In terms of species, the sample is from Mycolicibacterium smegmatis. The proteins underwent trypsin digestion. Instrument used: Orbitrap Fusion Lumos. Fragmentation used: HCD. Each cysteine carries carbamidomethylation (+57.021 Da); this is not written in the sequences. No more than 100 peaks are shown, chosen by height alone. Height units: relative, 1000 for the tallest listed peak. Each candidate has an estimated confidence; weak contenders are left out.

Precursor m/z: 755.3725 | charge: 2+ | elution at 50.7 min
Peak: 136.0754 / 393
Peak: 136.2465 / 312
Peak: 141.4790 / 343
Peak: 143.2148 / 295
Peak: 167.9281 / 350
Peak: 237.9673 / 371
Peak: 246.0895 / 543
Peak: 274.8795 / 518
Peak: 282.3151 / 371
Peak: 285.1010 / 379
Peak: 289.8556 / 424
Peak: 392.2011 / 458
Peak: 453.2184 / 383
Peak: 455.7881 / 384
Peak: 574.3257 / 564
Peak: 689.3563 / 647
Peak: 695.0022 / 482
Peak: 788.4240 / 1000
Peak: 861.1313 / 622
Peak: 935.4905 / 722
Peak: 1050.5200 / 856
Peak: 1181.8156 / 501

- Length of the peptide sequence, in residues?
  13 residues long.

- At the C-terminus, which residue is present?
  Residue: arginine (R).

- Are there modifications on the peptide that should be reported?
  None.

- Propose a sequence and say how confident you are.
  MNTLDFVDQASLR (0.99)

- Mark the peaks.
  - 246.09: b2
- 574.33: y5
- 689.36: y6
- 788.42: y7
- 935.49: y8
- 1050.52: y9

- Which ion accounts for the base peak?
  The peak at m/z 788.4240 is assigned to y7, which represents the last 7 residues (VDQASLR), charge 1+.